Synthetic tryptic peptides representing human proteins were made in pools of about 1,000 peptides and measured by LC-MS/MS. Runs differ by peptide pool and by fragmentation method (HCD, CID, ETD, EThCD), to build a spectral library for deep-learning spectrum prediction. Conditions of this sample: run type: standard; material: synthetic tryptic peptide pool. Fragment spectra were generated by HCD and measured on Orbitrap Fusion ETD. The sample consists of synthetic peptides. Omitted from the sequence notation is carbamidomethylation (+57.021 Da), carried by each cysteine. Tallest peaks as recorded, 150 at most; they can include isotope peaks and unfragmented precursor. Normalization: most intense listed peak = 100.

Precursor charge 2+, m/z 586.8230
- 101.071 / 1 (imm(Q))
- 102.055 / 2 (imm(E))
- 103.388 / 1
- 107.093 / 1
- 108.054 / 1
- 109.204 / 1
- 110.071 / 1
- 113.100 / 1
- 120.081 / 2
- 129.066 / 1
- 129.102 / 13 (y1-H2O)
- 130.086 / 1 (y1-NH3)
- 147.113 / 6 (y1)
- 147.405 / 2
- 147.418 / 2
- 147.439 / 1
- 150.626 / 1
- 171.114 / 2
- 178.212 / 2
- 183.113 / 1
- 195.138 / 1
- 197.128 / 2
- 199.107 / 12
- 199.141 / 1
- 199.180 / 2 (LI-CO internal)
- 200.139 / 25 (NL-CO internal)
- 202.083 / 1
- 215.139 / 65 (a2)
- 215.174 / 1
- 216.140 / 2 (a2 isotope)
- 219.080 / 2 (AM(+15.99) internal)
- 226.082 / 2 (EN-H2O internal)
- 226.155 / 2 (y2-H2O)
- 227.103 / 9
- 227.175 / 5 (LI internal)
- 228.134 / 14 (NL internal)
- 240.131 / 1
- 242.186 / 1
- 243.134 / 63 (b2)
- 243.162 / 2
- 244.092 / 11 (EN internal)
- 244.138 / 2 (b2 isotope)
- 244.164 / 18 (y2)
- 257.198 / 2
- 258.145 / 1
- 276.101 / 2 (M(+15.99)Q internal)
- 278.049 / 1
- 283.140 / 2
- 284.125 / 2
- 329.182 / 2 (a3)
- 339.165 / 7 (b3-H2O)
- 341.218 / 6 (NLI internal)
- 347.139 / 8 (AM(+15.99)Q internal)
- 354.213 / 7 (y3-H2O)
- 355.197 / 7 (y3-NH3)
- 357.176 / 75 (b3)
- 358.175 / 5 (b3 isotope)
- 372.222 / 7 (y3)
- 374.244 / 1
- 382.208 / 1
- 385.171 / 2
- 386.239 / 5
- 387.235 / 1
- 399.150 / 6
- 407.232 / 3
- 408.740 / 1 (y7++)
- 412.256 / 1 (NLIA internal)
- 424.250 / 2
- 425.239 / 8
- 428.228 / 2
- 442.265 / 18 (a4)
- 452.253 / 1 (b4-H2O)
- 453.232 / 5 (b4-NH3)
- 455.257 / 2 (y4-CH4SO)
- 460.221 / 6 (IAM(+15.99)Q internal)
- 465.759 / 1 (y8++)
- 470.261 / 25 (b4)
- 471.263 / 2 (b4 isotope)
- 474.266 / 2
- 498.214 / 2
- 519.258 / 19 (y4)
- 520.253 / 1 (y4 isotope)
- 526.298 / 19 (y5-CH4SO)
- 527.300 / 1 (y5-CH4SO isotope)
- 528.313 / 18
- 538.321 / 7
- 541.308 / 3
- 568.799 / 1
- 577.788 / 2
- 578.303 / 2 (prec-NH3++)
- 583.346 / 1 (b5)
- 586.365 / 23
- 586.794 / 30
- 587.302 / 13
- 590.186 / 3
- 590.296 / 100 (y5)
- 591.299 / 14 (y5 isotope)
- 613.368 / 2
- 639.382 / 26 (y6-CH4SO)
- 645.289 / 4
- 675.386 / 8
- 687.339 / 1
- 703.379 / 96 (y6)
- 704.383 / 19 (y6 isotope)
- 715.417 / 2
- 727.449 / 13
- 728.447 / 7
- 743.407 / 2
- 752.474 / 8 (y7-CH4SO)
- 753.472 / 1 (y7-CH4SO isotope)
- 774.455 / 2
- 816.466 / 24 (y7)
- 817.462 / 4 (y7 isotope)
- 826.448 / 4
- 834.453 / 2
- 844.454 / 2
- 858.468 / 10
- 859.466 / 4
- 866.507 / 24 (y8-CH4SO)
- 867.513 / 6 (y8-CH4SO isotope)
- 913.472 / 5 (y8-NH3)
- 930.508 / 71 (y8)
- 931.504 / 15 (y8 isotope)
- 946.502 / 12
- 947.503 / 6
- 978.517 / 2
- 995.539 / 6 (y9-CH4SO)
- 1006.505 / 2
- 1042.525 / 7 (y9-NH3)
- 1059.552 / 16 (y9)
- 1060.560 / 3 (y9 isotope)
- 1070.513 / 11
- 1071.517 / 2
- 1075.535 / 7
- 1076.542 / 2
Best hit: IENLIAM(+15.99)QPK
Chance of being right: 99%
Modified residues: oxidation on M7
Molecular formula: C51H89N13O16S
Calculated monoisotopic mass: 1171.6271 Da
Share of listed intensity explained: 75%
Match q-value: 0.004
Measured neutral mass: 1171.631 Da
Cleavage: one end was not made by the enzyme
Residues the ladder does not order: none